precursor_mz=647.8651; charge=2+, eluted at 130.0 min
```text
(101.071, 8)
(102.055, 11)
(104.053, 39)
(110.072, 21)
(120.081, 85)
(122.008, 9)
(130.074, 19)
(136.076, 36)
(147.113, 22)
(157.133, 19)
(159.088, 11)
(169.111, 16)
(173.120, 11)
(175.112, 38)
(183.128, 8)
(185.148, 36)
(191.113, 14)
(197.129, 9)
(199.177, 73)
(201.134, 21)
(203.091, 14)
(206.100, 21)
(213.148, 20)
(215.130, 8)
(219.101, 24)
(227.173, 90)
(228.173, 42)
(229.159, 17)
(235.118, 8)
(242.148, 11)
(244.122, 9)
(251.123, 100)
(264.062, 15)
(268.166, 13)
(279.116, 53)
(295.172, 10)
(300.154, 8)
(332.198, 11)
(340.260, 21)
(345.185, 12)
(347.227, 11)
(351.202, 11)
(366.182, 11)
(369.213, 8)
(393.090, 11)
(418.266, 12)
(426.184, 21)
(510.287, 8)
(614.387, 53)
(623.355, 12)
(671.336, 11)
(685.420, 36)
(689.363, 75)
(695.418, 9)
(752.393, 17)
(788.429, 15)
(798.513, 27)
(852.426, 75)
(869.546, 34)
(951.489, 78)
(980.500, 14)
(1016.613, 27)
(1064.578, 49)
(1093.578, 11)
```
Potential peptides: {"MFFALAPVATVK": "firm, 99%"}
PTMs: none | Chemical formula: C63H99N13O14S | Mass error: +0.1 ppm | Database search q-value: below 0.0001 | From protein: Lipase (LIPA, A0A8V0ZBM1) | Organism: Gallus gallus | Order taken from the database: M1-F2, P7-V8, T10-V11
Assigned peaks:
104.05: imm. M
120.08: imm. F
147.11: y1
228.17: y2-H2O
251.12: a2
268.17: internal-APV
279.12: b2
332.20: internal-FAL
347.23: y3
366.18: internal-FFA
369.21: internal-PVAT
418.27: y4
426.18: b3
614.39: y6
685.42: y7
798.51: y8
869.55: y9
1016.61: y10

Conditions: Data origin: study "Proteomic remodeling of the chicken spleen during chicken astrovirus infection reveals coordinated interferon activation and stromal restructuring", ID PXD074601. Biological source: Gallus gallus. Conditions of this sample: strain: specific-pathogen-free White Leghorn; material: spleen; time: 4 days post-infection. Protease for the digest: trypsin. Acquisition instrument: Q Exactive.